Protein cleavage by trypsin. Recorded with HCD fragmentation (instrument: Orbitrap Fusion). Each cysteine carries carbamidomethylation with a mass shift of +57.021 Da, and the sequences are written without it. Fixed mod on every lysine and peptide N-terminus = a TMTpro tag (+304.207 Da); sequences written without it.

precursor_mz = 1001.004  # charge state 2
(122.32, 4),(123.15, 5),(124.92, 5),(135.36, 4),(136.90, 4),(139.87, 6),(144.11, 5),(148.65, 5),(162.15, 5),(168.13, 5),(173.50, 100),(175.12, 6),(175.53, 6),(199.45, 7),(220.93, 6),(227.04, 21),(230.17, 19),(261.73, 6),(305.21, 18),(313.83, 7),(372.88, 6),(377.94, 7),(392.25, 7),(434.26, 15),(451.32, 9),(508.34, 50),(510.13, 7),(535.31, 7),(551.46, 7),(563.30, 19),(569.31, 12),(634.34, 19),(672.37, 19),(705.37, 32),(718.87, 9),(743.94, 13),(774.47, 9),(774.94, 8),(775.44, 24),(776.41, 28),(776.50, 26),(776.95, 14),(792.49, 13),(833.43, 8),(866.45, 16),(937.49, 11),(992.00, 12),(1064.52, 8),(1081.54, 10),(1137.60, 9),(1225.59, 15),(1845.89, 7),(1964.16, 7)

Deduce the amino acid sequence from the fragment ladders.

Precursor record: m/z 1001.004 | charge 2+ | neutral mass 1999.993 Da.

y-ion ladder, read starting at the C-terminus, from H2O plus a proton (19.018):
y1 451.32: +432.30 = K(+304.21)
y2 508.34: +57.02 = G
y? 866.45: +358.11 = an unread stretch
y? 937.49: +71.04 = A
y? 1081.54: +144.05 = tentatively G + S, order unknown
y? 1225.59: +144.05 = tentatively G + S, order unknown
Delta mass, final y ion to intact peptide (MH+): 775.41 = an unread stretch

b series, read from the N-terminus, starting from a proton (1.007):
b1 434.26: +433.25 = E with the terminal +304.21
b2 563.30: +129.04 = E
b3 634.34: +71.04 = A
b4 705.37: +71.03 = A
b5 776.41: +71.04 = A
b6 833.43: +57.02 = G
b? 1064.52: +231.09 = an unread stretch

The complement of y 1081.54 lies 87.04 from b 833.43: S

These singly charged ions give only part of the sequence: EEAAAGS[144.05]A[358.11]GK.

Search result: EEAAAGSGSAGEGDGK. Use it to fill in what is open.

- GS: calculated 144.053, observed 144.05
- GEGD: calculated 358.112, observed 358.11
The peptide's calculated mass is 1999.994 Da.

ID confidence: 0.99
Fragment assignments:
intact tag 305.21
b1 434.26
y1 451.32
y2 508.34
a2 535.31
b2 563.30
b3 634.34
b4 705.37
b5 776.41
b6 833.43
y6 866.45
y7 937.49
precursor-H2O++ 992.00
b9 1064.52
y9 1081.54
y11 1225.59